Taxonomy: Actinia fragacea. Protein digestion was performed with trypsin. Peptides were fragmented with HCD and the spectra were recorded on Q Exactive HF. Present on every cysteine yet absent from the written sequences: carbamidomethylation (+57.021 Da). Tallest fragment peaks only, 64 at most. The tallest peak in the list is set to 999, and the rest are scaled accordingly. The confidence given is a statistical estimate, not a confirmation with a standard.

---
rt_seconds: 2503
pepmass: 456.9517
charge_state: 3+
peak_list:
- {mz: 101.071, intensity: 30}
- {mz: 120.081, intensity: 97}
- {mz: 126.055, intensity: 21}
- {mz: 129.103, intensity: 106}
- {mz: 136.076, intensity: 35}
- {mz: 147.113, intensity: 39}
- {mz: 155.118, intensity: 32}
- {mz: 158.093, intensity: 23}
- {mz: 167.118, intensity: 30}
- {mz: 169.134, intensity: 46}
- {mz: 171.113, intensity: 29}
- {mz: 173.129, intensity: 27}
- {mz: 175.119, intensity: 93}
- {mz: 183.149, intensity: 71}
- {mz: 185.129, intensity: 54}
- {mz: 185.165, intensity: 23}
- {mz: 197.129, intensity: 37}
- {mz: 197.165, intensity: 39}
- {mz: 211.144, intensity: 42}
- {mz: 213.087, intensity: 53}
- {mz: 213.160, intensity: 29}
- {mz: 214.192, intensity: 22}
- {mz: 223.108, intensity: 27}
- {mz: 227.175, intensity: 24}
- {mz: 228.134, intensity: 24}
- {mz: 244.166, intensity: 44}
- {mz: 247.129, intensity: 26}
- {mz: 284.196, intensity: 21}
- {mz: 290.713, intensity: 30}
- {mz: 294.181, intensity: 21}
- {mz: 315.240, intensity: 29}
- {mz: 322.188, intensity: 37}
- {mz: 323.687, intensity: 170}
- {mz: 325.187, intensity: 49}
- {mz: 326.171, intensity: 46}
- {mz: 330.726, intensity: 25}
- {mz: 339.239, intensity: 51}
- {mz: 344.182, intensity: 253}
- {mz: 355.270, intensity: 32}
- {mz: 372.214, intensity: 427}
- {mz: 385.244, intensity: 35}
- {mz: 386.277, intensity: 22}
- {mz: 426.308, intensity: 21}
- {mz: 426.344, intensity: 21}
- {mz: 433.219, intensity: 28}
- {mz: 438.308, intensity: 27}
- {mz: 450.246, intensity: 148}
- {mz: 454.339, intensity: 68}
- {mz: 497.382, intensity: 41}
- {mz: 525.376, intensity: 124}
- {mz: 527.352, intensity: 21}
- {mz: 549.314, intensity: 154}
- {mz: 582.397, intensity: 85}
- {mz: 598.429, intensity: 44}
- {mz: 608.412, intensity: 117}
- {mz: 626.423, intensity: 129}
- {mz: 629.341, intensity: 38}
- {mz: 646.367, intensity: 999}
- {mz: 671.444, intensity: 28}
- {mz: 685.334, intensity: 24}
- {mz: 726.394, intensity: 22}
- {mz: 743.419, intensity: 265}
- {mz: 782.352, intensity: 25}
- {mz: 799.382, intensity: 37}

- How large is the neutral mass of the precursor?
  A neutral mass of 1367.833 Da follows from (m/z − 1.00728) × 3.

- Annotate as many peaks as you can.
  y1 175.119
y2 322.188
y3 450.246
y4 549.314
y5 646.367
y5 2+ 323.687
y6 743.419
y6 2+ 372.214
b3 355.270
b4 454.339
b5 525.376
b6 626.423
y1-NH3 158.093
y3-NH3 433.219
y5-NH3 629.341
y6-NH3 726.394
b3-H2O 2+ 169.134
b6-H2O 608.412
a2 214.192
a4 426.344
a5 497.382
a6 598.429
int(VA) 171.113
int(IV-CO) 185.165
int(PV) 197.129
int(IV) 213.160
int(II) 227.175
int(VQ) 228.134
int(IVA) 284.196
int(PPV) 294.181
int(PVQ) 325.187
int(IVAT) 385.244
imm(Q) 101.071
imm(F) 120.081

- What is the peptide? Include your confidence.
  KIIVATPPVQFR
Posterior probability: 99%

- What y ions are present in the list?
  y1, y2, y3, y4, y5 and y6.